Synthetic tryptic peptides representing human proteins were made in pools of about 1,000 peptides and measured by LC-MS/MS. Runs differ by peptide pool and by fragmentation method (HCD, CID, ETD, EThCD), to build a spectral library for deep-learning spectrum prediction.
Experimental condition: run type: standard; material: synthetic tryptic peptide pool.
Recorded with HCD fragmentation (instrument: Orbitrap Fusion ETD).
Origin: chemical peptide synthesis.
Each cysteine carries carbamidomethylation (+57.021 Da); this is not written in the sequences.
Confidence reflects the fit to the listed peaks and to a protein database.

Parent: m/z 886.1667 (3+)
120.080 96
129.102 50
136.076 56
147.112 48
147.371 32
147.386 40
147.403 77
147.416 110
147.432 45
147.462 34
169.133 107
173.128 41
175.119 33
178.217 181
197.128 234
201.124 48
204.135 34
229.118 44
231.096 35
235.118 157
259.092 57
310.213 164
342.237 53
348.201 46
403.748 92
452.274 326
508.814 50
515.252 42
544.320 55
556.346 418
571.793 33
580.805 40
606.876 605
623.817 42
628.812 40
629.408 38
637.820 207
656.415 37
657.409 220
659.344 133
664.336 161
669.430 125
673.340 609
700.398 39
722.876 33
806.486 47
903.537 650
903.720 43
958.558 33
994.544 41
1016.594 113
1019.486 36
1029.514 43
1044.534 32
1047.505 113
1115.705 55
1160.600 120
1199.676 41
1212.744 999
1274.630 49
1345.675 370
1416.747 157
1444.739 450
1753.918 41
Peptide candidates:
- EESGFLREVLNAVPVLPHIPALAGK | confident, 99%
Modified residues: none | Chemical formula: C122H198N32O34 | Calculated monoisotopic mass: 2655.4748 Da | Mass error: +1.3 ppm | Explained intensity: 85% | Backbone bonds with an ion: 14 of 24 | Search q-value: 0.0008 | Observed mass: 2655.478 Da
Assigned peaks: imm. F 120.080; y1-H2O 129.102; y1 147.112; int(VP-CO) 169.133; int(VP) 197.128; int(EV-CO) 201.124; y2 204.135; int(EV) 229.118; a2 231.096; int(PH) 235.118; b2 259.092; int(PVL) 310.213; int(LPH) 348.201; y8^2 403.748; y9^2 452.274; y10^2 508.814; b9-H2O^2 515.252; int(PVLPH) 544.320; y6 556.346; b10-H2O^2 571.793; b10^2 580.805; y12^2 606.876; b11-H2O^2 628.812; b11^2 637.820; y13^2 656.415; int(PVLPHI) 657.409; b12-H2O^2 664.336; y7 669.430; b12^2 673.340; b13^2 722.876; y8 806.486; y9 903.537; b18^2 994.544; b9-H2O 1029.514; b9 1047.505; y11 1115.705; b10 1160.600; y12 1212.744; b11 1274.630; b12 1345.675; a13 1416.747; b13 1444.739; b16 1753.918